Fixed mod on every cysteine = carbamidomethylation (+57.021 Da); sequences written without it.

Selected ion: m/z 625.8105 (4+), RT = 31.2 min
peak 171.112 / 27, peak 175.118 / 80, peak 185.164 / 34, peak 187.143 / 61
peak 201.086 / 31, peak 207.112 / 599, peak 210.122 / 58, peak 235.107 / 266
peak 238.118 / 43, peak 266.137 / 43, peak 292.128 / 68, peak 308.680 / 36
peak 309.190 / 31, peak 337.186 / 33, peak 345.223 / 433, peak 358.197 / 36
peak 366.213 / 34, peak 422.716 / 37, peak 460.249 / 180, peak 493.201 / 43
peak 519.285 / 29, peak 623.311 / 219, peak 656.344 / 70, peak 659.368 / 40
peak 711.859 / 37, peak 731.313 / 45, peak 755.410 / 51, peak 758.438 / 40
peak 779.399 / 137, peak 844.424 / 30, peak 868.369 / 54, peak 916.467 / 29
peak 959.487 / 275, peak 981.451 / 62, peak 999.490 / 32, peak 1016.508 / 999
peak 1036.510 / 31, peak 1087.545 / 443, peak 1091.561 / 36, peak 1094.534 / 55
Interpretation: [Acetyl]-HIHTLAEAYGATVILHTDHCAK [0.25] / another sequence or form [0.75]
Annotated peaks:
731.313,y6
868.369,y7
981.451,y8
1094.534,y9
711.859,y13^2
266.137,b4^2
358.197,b6^2
844.424,b7
422.716,b7^2

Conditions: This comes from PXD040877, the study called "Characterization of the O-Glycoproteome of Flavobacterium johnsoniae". Organism: Flavobacterium johnsoniae UW101. Experimental condition: strain: UW101; material: soluble fraction; extract: SDS-PAGE gel bands, trypsin digest. Protease used: trypsin. The instrument in this experiment was Orbitrap Fusion Lumos.